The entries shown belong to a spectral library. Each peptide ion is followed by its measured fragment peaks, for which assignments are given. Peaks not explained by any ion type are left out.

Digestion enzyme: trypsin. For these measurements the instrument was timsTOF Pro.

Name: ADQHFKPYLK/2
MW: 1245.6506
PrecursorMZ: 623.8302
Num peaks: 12
424.192 47 a4
452.183 7 b4
458.251 14 y7-NH3²⁺
466.770 29 y7²⁺
494.239 10 b8²⁺
520.309 48 y4
522.290 17 y8-NH3²⁺
588.305 6 y9²⁺
648.402 8 y5
710.336 6 b6-NH3
778.465 8 y6-NH3
1246.655 100 parent
How sure: 99%

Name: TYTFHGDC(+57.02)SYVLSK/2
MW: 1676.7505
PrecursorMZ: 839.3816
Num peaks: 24
234.141 2 y2
265.115 2 b2
347.227 3 y3
366.163 2 b3
446.295 2 y4
609.358 2 y5
622.295 3 a5
650.290 5 b5
666.264 2 b11²⁺
822.338 2 b7
856.418 2 y7
1028.466 9 y9
1051.391 2 b9-H2O
1069.401 1 b9
1165.523 14 y10
1204.468 3 a10
1214.448 3 b10-H2O
1232.465 6 b10
1312.590 6 y11
1331.534 5 b11
1395.635 2 y12-H2O
1413.636 13 y12
1576.707 4 y13
1677.750 100 parent
How sure: 99%